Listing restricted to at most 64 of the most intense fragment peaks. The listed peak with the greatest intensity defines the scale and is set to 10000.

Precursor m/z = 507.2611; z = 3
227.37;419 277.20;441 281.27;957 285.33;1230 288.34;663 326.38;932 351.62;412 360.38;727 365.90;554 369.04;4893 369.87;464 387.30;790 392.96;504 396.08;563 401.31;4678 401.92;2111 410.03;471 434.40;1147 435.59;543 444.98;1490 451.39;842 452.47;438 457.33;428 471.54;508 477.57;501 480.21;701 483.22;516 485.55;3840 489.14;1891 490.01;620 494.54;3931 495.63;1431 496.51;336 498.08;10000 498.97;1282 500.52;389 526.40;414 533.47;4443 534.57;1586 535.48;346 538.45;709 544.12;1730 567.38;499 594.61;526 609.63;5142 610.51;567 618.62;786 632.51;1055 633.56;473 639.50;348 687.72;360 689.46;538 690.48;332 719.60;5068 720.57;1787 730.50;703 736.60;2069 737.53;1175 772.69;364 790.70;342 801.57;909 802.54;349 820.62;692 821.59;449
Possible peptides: {"FHPGQYASVVTWK": "firm"}
Modified residues: none; Error: -0.3 ppm; Explained intensity: 50%; Neutral mass: 1518.761 Da
Labelled peaks: 285.33 -> b2 | 360.38 -> y6++ | 365.90 -> b6++ | 401.31 -> b7++ | 434.40 -> y3 | 444.98 -> b8++ | 477.57 -> y8++ | 485.55 -> b9-H2O++ | 494.54 -> b9++ | 533.47 -> y4 | 534.57 -> y4 M+1 | 544.12 -> b10++ | 567.38 -> b5 | 609.63 -> y11-H2O++ | 618.62 -> y11++ | 632.51 -> y5 | 633.56 -> y5 M+1 | 719.60 -> y6 | 720.57 -> y6 M+1 | 730.50 -> b6 | 790.70 -> y7 | 801.57 -> b7 | 802.54 -> b7 M+1

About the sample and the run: Sample organism: Selaginella moellendorffii. The sample: run type: fraction series; material: green tissue; extract: native protein extract, size exclusion chromatography; fraction: SEC fraction 23. enzyme=trypsin. Measured on Orbitrap Fusion Lumos. Expect fragment mass errors of up to 0.5 m/z.